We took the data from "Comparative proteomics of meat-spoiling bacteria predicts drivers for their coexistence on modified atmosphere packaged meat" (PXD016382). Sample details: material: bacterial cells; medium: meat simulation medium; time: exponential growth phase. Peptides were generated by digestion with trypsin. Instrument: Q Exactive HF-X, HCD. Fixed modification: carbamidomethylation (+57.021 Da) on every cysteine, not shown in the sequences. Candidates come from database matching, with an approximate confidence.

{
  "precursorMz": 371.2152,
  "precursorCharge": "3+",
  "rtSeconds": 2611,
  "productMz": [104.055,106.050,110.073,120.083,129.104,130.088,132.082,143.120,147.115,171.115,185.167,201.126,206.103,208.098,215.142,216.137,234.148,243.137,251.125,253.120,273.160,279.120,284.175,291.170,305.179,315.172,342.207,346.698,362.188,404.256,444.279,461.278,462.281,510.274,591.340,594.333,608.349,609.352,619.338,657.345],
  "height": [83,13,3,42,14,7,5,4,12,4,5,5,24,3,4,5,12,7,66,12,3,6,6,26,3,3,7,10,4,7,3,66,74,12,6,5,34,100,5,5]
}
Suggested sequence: IEVIFPEHK (confidence 90%)
Modifications: none
Chemical formula: C53H82N12O14
Mass error: +14.7 ppm
Intensity explained: 17%
Precursor neutral mass: 1110.624 Da
Stretches of unproven order: I1-E2, P6-E7
Matched peaks:
* 110.073 = Imm-H
* 120.083 = Imm-F
* 129.104 = y1-H2O
* 130.088 = y1-NH3
* 147.115 = y1
* 215.142 = a2
* 243.137 = b2
* 284.175 = y2
* 342.207 = b3
* 510.274 = y4
* 657.345 = y5
Probable co-eluting peptide: MFGLGSK (2+), giving y2 234.148, b2 279.120, y3 291.170, y4 404.256, y5 461.278, y6 608.349